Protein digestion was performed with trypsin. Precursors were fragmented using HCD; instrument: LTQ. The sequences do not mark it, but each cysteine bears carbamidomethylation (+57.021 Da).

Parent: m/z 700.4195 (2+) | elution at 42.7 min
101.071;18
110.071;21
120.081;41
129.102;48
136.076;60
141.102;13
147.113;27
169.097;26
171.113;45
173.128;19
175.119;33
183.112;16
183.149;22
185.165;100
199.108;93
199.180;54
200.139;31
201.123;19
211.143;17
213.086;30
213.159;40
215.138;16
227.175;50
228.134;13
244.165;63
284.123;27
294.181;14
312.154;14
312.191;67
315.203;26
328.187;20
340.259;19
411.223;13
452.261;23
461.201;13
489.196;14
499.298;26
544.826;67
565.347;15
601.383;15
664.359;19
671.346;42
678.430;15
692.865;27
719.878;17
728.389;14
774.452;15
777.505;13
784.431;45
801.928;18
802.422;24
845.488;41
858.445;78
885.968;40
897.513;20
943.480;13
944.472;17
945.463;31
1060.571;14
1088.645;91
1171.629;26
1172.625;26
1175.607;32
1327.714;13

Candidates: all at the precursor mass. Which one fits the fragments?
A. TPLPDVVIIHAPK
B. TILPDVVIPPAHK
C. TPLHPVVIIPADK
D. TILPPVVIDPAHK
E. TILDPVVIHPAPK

Answer A: TPLPDVVIIHAPK.

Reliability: secure
Peaks accounted for: 110.07 -> imm(H), 129.10 -> y1-18, 147.11 -> y1, 171.11 -> a2, 199.11 -> b2, 244.17 -> y2, 294.18 -> b3-18, 312.15 -> PDV internal, 312.19 -> b3, 315.20 -> y3, 411.22 -> PDVV internal, 452.26 -> y4, 544.83 -> y10^2, 565.35 -> y5, 678.43 -> y6, 777.51 -> y7, 1088.65 -> y10